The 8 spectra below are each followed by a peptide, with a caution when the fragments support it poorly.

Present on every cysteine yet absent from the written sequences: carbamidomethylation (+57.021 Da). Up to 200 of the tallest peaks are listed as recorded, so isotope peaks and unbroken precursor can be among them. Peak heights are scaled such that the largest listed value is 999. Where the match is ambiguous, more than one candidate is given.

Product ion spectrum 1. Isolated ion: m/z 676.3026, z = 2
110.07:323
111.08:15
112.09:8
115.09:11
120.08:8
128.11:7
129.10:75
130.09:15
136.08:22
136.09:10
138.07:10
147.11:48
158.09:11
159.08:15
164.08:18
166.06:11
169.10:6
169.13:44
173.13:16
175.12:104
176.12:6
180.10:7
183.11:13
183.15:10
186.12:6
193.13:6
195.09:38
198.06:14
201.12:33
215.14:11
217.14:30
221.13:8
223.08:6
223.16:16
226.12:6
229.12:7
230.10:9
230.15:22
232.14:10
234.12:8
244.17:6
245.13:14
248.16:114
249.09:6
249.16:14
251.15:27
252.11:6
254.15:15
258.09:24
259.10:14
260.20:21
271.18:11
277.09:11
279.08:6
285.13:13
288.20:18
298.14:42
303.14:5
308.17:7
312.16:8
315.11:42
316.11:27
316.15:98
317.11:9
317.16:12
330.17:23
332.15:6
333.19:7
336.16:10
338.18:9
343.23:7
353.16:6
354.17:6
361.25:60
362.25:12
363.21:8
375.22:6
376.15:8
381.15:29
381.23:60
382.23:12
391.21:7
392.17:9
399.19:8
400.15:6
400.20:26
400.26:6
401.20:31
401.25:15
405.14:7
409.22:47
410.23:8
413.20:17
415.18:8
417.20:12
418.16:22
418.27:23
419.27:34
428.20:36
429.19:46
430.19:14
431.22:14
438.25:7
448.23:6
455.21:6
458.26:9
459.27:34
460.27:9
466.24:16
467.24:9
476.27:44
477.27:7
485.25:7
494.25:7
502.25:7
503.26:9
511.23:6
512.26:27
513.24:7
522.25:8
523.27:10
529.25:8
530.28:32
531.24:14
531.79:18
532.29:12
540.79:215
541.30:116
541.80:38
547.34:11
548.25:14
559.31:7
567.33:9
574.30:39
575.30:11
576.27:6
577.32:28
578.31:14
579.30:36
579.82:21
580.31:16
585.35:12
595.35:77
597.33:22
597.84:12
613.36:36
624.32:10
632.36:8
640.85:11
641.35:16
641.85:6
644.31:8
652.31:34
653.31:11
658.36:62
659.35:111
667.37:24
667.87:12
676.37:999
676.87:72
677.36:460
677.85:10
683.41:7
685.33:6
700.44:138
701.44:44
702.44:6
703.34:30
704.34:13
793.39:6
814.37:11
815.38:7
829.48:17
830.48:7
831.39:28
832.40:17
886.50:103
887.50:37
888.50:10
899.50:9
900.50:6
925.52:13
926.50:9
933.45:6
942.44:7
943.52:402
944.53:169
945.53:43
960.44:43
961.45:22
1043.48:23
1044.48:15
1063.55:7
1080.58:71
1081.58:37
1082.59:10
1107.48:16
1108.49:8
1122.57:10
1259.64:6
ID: LMM(ox)EQEN(deam)GNLR
Probability correct: 90%
Elemental formula: C53H90N16O21S2; Calculated mass: 1350.5908 Da; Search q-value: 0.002; From protein: Collagen alpha-1(XVII) chain (COL17A1, Q9UMD9); Protein positions: 556-566
Peak labels:
  112.09 Imm-R-NH3
  158.09 y1-NH3
  175.12 y1
  176.12 y1+i
  217.14 a2
  245.13 b2
  271.18 y2-NH3
  288.20 y2
  392.17 b3
  459.27 y4
  460.27 y4+i
  574.30 y5
  575.30 y5+i
  644.31 parent-CH4SO²⁺
  685.33 y6-H2O
  703.34 y6
  704.34 y6+i
  814.37 y7-NH3
  831.39 y7
  832.40 y7+i
  960.44 y8
  961.45 y8+i
  1043.48 y9-CH4SO
  1044.48 y9-CH4SO+i
  1107.48 y9
  1108.49 y9+i

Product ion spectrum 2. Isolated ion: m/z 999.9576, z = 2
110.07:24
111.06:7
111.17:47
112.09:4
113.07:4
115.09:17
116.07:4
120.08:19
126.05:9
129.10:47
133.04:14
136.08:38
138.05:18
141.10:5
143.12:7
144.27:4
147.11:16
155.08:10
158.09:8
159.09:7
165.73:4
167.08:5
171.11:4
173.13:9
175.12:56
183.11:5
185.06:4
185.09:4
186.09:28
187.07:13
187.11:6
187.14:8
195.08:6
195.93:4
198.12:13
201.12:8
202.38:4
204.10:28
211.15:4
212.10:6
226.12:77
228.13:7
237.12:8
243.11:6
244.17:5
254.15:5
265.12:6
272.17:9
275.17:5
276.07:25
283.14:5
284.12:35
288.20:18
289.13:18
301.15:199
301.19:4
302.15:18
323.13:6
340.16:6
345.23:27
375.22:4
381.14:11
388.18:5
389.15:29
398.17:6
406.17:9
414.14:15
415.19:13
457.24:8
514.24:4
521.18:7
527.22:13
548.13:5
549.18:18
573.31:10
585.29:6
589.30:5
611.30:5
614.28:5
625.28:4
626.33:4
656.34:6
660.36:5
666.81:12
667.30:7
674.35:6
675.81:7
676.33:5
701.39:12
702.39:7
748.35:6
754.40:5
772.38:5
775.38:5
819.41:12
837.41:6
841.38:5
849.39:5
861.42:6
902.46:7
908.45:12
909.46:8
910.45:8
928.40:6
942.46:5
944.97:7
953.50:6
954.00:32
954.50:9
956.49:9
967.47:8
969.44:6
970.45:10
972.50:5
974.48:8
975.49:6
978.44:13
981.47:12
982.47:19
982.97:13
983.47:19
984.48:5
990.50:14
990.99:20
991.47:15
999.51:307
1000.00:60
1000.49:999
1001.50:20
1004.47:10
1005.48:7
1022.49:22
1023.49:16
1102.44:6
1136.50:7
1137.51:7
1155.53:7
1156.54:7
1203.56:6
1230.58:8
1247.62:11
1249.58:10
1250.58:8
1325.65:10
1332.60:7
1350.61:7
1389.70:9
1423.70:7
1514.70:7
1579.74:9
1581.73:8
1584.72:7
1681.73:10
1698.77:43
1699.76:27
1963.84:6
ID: CDLCKPGFTGLTYANPQG
Probability correct: 99%
Elemental formula: C86H131N23O28S2; Calculated mass: 1997.8975 Da; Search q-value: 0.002; From protein: Laminin subunit beta-3 (LAMB3, Q13751); Protein positions: 410-427
Peak labels:
  120.08 Imm-F
  133.04 a1
  136.08 Imm-Y
  186.09 y2-H2O
  187.07 y2-NH3
  204.10 y2
  276.07 b2
  283.14 y3-H2O
  284.12 y3-NH3
  301.15 y3
  302.15 internal-PGF
  340.16 internal-NPQ
  389.15 b3
  398.17 y4-NH3
  415.19 y4
  521.18 a4
  549.18 b4
  573.31 internal-PGFTGL
  625.28 b11²⁺
  666.81 b12-H2O²⁺
  667.30 b12-H2O²⁺+i
  675.81 b12²⁺
  748.35 b13-H2O²⁺
  841.38 b15-NH3²⁺
  978.44 b8
  1004.47 y10-NH3
  1005.48 y10-NH3+i
  1136.50 b10
  1137.51 b10+i
  1249.58 b11
  1250.58 b11+i
  1332.60 b12-H2O
  1350.61 b12
  1584.72 b14
  1681.73 b15-NH3
  1698.77 b15

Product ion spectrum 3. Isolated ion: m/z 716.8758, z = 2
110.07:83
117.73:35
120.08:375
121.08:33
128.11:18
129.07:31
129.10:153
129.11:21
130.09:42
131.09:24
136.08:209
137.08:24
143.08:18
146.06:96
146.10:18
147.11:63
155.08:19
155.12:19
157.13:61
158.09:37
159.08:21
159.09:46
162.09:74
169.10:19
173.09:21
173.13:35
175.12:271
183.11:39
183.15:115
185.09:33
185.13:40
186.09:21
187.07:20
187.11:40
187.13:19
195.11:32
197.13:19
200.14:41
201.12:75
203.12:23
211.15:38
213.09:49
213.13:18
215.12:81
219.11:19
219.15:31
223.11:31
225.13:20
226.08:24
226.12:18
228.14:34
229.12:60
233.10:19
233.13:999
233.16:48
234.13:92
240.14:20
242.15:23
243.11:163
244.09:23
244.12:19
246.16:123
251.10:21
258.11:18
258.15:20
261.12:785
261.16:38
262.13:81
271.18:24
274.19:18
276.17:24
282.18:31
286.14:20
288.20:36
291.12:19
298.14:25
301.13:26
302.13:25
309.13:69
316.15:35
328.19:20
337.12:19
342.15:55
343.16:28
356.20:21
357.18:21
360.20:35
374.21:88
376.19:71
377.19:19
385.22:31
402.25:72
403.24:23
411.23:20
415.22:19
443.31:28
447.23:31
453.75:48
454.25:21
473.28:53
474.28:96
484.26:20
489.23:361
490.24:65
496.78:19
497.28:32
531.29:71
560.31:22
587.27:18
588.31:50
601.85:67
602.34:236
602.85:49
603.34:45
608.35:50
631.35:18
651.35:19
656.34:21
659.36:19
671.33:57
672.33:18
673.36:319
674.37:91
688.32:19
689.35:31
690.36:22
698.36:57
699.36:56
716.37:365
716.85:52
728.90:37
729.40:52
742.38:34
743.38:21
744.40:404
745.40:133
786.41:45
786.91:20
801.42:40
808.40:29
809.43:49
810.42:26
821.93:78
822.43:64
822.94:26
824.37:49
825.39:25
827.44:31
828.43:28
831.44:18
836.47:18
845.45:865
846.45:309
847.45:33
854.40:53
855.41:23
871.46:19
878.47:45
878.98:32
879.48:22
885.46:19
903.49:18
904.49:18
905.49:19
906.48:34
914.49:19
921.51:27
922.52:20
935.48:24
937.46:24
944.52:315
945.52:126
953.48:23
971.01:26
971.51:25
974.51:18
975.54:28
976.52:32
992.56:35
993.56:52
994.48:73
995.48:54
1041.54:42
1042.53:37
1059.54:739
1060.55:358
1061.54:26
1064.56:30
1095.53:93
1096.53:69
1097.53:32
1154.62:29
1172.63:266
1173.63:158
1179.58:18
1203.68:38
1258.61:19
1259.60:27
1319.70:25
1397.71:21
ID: (ac)-AFIDVTAAAENIR
Probability correct: 85%
Elemental formula: C63H101N17O21; Calculated mass: 1431.7358 Da; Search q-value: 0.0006; From protein: Integrin alpha-6 (ITGA6, P23229); Protein positions: 1016-1028
Peak labels:
  120.08 Imm-F
  121.08 Imm-F+i
  129.11 Imm-R
  143.08 internal-AA
  155.08 internal-TA-H2O
  158.09 y1-NH3
  173.09 internal-TA
  173.13 internal-VT-CO
  175.12 y1
  183.11 internal-VT-H2O
  200.14 internal-NI-CO
  201.12 internal-VT
  226.08 internal-EN-H2O
  228.14 internal-NI
  229.12 internal-ID
  233.13 a2
  234.13 a2+i
  243.11 b2-H2O
  244.09 internal-EN
  261.12 b2
  262.13 b2+i
  271.18 y2-NH3
  288.20 y2
  298.14 internal-DVT-H2O
  316.15 internal-DVT
  343.16 internal-AAAE
  356.20 b3-H2O
  357.18 internal-ENI
  374.21 b3
  376.19 internal-FID
  385.22 y3-NH3
  402.25 y3
  489.23 b4
  490.24 b4+i
  531.29 y4
  560.31 a5
  588.31 b5
  651.35 y12-H2O²⁺
  656.34 y6-NH3
  673.36 y6
  674.37 y6+i
  689.35 b6
  742.38 b7-H2O
  743.38 b7-H2O+i
  744.40 y7
  745.40 y7+i
  827.44 y8-H2O
  828.43 y8-NH3
  845.45 y8
  846.45 y8+i
  944.52 y9
  945.52 y9+i
  1041.54 y10-H2O
  1059.54 y10
  1060.55 y10+i
  1154.62 y11-H2O
  1172.63 y11
  1173.63 y11+i
  1319.70 y12

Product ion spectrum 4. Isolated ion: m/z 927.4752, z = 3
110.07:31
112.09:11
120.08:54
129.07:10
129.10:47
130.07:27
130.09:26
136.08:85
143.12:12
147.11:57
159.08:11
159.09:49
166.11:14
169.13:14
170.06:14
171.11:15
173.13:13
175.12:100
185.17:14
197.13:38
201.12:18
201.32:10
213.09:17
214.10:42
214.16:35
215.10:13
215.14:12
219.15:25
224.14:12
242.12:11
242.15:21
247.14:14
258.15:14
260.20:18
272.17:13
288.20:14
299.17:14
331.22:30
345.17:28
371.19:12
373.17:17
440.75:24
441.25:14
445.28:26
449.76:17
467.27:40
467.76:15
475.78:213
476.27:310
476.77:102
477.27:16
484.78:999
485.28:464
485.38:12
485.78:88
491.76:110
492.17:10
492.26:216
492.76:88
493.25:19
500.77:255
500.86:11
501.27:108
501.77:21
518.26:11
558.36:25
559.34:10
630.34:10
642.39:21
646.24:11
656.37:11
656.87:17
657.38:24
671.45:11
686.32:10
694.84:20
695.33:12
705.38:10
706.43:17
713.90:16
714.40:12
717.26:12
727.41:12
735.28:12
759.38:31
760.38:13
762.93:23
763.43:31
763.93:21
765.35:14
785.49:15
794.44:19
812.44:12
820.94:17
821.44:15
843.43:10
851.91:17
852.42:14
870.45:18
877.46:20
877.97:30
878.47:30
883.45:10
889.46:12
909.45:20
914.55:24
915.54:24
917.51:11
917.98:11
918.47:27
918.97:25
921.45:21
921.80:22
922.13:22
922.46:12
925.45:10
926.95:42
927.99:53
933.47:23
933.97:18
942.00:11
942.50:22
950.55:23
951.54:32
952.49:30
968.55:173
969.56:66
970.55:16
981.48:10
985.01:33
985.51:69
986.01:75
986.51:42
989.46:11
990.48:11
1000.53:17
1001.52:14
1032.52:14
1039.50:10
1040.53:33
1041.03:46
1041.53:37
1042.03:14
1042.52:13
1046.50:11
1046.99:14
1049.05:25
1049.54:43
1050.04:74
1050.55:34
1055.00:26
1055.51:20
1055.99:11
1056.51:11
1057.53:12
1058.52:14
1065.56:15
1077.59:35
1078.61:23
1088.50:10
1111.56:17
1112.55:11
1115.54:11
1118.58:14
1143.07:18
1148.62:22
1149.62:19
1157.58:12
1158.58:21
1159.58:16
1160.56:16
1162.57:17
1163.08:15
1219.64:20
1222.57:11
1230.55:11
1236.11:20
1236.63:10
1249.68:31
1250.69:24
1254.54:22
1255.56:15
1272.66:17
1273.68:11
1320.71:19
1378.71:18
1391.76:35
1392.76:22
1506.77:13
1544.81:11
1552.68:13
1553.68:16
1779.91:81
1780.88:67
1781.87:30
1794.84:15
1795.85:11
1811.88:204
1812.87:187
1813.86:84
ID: NASGDELVRCAVDAATAYENILNAIK isolated at M+2
Probability correct: 85%
Elemental formula: C117H192N34O42S; Calculated mass: 2777.3654 Da; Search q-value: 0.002; From protein: Laminin subunit alpha-3 (LAMA3, Q16787); Protein positions: 2162-2187
Peak labels:
  112.09 Imm-R-NH3
  129.10 y1-H2O
  130.09 y1-NH3
  136.08 Imm-Y
  147.11 y1
  260.20 y2
  445.28 y4
  558.36 y5
  671.45 y6
  765.35 b15²⁺
  785.49 y7
  925.45 b9-NH3
  1077.59 y9
  1148.62 y10
  1149.62 y10+i
  1249.68 y11
  1320.71 y12
  1391.76 y13
  1392.76 y13+i
  1506.77 y14

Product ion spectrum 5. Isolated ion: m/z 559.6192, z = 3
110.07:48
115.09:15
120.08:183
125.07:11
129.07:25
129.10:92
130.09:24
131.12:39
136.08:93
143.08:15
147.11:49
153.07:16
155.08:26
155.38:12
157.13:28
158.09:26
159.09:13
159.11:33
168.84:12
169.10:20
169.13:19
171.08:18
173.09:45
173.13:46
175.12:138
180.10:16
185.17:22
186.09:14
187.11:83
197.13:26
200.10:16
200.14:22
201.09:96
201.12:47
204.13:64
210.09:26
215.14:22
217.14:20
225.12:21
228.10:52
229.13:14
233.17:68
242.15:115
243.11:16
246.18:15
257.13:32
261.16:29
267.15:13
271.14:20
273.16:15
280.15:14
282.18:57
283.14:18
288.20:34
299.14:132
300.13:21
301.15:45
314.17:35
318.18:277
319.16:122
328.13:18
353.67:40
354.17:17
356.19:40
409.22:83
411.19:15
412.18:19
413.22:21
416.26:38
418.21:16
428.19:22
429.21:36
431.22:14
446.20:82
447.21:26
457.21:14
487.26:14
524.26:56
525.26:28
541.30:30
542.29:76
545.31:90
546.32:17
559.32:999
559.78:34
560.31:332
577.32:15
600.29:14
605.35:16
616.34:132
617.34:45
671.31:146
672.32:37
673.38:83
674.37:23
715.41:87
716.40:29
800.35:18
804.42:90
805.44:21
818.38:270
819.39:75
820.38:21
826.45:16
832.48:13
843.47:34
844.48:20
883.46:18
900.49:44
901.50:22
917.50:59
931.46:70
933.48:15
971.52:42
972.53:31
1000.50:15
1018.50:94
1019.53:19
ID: (ac)-AGGAFLM(ox)AGQVAEQLR
Probability correct: 85%
Elemental formula: C72H117N21O23S; Calculated mass: 1675.8352 Da; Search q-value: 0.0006; From protein: Laminin subunit beta-3 (LAMB3, Q13751); Protein positions: 825-840
Peak labels:
  120.08 Imm-F
  143.08 a2
  153.07 b2-H2O
  158.09 y1-NH3
  171.08 b2
  175.12 y1
  186.09 internal-GGA
  200.10 a3
  210.09 b3-H2O
  228.10 b3
  257.13 internal-AGQ
  271.14 a4
  273.16 y4²⁺
  288.20 y2
  299.14 b4
  356.19 internal-AGQV
  416.26 y3
  418.21 a5
  428.19 b5-H2O
  446.20 b5
  545.31 y4
  616.34 y5
  617.34 y5+i
  715.41 y6
  826.45 y7-NH3
  843.47 y7
  844.48 y7+i
  883.46 y8-NH3
  900.49 y8
  901.50 y8+i
  971.52 y9
  972.53 y9+i

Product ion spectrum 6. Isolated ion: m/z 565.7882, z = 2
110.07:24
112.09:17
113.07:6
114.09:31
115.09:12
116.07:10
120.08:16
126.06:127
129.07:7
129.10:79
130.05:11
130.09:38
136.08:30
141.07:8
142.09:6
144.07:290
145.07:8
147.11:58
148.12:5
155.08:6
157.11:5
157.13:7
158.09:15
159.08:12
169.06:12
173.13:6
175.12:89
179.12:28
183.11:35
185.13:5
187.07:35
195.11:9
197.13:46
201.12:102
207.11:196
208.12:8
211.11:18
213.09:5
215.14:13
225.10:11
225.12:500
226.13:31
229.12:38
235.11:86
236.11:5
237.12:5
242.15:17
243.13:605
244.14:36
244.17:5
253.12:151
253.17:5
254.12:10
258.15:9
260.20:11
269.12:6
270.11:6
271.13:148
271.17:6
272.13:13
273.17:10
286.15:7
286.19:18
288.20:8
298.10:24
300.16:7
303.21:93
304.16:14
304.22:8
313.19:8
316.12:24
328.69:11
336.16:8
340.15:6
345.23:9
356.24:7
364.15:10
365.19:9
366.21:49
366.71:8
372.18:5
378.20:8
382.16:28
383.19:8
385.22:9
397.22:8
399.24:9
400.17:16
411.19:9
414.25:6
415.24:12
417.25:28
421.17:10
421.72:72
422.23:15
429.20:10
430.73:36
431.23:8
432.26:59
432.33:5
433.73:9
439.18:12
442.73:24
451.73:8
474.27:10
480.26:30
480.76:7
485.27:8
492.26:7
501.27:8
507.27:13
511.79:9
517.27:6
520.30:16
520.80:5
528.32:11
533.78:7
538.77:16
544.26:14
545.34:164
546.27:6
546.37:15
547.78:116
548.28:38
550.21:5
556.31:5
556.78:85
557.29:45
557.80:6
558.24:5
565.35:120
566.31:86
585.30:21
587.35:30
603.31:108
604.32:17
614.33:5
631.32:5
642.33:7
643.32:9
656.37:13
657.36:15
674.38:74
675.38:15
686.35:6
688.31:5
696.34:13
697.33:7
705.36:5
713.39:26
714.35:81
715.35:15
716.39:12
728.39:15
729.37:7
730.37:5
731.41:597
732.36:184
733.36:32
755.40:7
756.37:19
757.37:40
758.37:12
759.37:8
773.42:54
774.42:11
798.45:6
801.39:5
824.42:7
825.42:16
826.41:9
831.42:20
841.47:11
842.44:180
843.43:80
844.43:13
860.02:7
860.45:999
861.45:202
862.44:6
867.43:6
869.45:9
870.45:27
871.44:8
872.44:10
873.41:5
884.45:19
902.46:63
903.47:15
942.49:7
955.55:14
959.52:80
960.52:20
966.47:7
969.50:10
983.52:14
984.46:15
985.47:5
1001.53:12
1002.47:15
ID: (ac)-EVEGELERK
Probability correct: 80%
Peak labels:
  112.09 Imm-R-NH3
  129.10 y1-H2O
  130.09 y1-NH3
  144.07 a1
  145.07 a1+i
  147.11 y1
  148.12 y1+i
  159.08 internal-EG-CO
  169.06 internal-EG-H2O
  187.07 internal-EG
  201.12 internal-VE-CO
  211.11 internal-VE-H2O
  229.12 internal-VE
  243.13 a2
  244.14 a2+i
  253.12 b2-H2O
  254.12 b2-H2O+i
  271.13 b2
  272.13 b2+i
  273.17 y4²⁺
  286.19 y2-NH3
  298.10 internal-EGE-H2O
  300.16 internal-GEL
  303.21 y2
  304.22 y2+i
  316.12 internal-EGE
  328.69 y5-H2O²⁺
  366.21 y6²⁺
  366.71 y6²⁺+i
  372.18 a3
  382.16 b3-H2O
  399.24 internal-LER
  400.17 b3
  414.25 y3-H2O
  421.72 y7-H2O²⁺
  422.23 y7-H2O²⁺+i
  429.20 internal-EGEL
  430.73 y7²⁺
  431.23 y7²⁺+i
  432.26 y3
  439.18 b4-H2O
  480.26 y8²⁺
  480.76 y8²⁺+i
  528.32 y4-NH3
  545.34 y4
  556.78 parent-H2O²⁺
  557.29 parent-H2O²⁺+i
  656.37 y5-H2O
  657.36 y5-NH3
  674.38 y5
  675.38 y5+i
  713.39 y6-H2O
  731.41 y6
  842.44 y7-H2O
  860.45 y7
  861.45 y7+i
  942.49 y8-NH3
  959.52 y8
  960.52 y8+i
  984.46 b8
  985.47 b8+i

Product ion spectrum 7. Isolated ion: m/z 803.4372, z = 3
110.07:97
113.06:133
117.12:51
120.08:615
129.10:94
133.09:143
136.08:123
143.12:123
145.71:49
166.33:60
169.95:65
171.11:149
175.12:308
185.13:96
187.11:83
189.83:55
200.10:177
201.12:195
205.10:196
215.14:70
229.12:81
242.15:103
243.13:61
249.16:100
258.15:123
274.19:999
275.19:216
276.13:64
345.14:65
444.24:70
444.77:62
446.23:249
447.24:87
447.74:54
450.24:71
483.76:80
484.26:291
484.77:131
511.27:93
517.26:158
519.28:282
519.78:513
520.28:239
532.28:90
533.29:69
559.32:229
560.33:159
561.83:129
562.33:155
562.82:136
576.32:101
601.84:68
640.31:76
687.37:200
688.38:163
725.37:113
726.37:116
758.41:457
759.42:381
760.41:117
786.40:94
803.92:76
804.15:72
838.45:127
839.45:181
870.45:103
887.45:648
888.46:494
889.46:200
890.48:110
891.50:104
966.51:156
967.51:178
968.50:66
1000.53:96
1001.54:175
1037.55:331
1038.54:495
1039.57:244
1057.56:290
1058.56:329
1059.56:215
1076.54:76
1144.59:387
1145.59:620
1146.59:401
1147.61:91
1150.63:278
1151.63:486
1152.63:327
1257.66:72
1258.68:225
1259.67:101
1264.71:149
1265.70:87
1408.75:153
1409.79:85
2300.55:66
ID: FGAQLAHIQ(deam)ALISGIEAQLGDVR
Probability correct: 30%
Lower-ranked matches: FGAQLAHIQALISGIEAQLGDVR isolated at M+1 (5%)
Either deamidation, or the instrument picked a heavier isotope.
Peak labels (top candidate):
  110.07 Imm-H
  120.08 Imm-F
  143.12 internal-GI-CO
  171.11 internal-GI
  175.12 y1
  185.13 internal-LA
  200.10 internal-AQ
  201.12 internal-IS
  205.10 b2
  242.15 internal-QL
  258.15 internal-ISG
  274.19 y2
  275.19 y2+i
  276.13 b3
  444.24 y8²⁺
  446.23 y4
  447.24 y4+i
  450.24 internal-QLAH
  484.26 b9²⁺
  519.78 b10²⁺
  520.28 b10²⁺+i
  559.32 y5
  560.33 y5+i
  576.32 b11²⁺
  687.37 y6
  688.38 y6+i
  725.37 b7
  758.41 y7
  838.45 b8
  887.45 y8
  888.46 y8+i
  889.46 y8+2i
  967.51 b9
  1000.53 y9
  1001.54 b20-H2O²⁺
  1038.54 b10
  1039.57 y10-H2O
  1057.56 y10
  1058.56 y20-NH3²⁺
  1144.59 y11
  1151.63 b11
  1152.63 b11+i
  1257.66 y12
  1264.71 b12
  1408.75 b14

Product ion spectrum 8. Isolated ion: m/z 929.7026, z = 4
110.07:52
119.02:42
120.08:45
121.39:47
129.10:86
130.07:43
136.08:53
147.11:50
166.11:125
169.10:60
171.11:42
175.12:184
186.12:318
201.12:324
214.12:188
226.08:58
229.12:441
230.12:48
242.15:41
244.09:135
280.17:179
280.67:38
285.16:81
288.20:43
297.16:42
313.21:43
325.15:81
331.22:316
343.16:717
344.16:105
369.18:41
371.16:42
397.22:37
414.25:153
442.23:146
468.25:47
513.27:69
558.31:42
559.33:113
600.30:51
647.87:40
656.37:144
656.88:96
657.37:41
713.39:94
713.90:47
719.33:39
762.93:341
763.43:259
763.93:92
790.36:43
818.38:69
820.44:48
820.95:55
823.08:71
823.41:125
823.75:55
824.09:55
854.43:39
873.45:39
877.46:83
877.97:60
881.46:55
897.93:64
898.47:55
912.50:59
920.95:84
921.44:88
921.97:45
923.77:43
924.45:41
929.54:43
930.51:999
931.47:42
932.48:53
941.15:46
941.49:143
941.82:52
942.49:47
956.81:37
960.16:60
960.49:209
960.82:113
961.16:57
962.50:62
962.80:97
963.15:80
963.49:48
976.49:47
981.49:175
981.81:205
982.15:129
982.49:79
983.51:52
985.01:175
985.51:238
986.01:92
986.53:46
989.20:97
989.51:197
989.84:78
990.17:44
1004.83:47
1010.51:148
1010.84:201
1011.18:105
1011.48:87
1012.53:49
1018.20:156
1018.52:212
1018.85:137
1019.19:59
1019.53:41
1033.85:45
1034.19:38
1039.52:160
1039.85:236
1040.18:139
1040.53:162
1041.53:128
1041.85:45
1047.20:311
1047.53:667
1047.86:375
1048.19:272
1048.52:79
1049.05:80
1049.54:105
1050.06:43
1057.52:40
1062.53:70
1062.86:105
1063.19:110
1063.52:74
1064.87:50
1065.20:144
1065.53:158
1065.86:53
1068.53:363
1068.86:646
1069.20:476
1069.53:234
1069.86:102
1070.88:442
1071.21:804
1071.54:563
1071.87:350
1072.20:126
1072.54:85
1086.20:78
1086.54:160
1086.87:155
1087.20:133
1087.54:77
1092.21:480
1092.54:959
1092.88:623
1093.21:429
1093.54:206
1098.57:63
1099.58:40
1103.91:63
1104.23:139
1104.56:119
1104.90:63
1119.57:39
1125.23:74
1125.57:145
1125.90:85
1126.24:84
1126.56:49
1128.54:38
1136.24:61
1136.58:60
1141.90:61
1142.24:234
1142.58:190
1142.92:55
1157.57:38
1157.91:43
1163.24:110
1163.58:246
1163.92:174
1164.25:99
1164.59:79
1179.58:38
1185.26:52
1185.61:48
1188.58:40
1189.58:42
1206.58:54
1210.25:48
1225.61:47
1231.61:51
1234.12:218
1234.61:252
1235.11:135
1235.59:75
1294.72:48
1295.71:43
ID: VENVASSSGPMRWW(diox)QSQNDVNPVSLQLDLDRR
Probability correct: 30%
Lower-ranked matches: VENVASSSGPMRW(diox)WQSQNDVNPVSLQLDLDRR (30%); VENVASSSGPM(diox)RWWQSQNDVNPVSLQLDLDRR (25%)
The site of the modification is ambiguous.
From protein: Laminin subunit beta-3 (LAMB3, Q13751); Protein positions: 82-113
Peak labels (top candidate):
  166.11 y2²⁺
  171.11 internal-VA
  175.12 y1
  186.12 internal-NV-CO
  201.12 a2
  214.12 internal-NV
  226.08 internal-EN-H2O
  229.12 b2
  230.12 b2+i
  242.15 internal-LQ
  244.09 internal-EN
  280.17 y4²⁺
  280.67 y4²⁺+i
  285.16 internal-NVA
  313.21 y2-H2O
  325.15 b3-H2O
  331.22 y2
  343.16 b3
  344.16 b3+i
  442.23 b4
  513.27 b5
  558.31 y9²⁺
  559.33 y4
  600.30 b6
  647.87 y11-NH3²⁺
  656.37 y11²⁺
  656.88 y11²⁺+i
  713.39 y12²⁺
  762.93 y13²⁺
  763.43 y13²⁺+i
  763.93 y13²⁺+2i
  820.44 y14²⁺
  820.95 y14²⁺+i
  877.46 y15²⁺
  898.47 y7-NH3
  932.48 y16-H2O²⁺
  941.49 y16²⁺
  976.49 y17-NH3²⁺
  981.49 y24³⁺
  985.01 y17²⁺
  985.51 y17²⁺+i
  986.01 y17²⁺+2i
  1010.51 y25³⁺
  1010.84 y25³⁺+i
  1011.18 y25³⁺+2i
  1039.52 y26³⁺
  1039.85 y26³⁺+i
  1040.18 y26³⁺+2i
  1049.05 y18²⁺
  1068.53 y27³⁺
  1068.86 y27³⁺+i
  1069.20 y27³⁺+2i
  1069.53 y27³⁺+3i
  1092.21 y28³⁺
  1092.54 y28³⁺+i
  1092.88 y28³⁺+2i
  1093.21 y28³⁺+3i
  1125.23 y29³⁺
  1125.57 y29³⁺+i
  1125.90 y29³⁺+2i
  1126.24 y29³⁺+3i
  1163.24 y30³⁺
  1163.58 y30³⁺+i
  1163.92 y30³⁺+2i
  1164.25 y30³⁺+3i
  1294.72 y11-NH3

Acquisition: organism=Homo sapiens. The peptides come from proteins digested with trypsin. The instrument used was Q Exactive HF.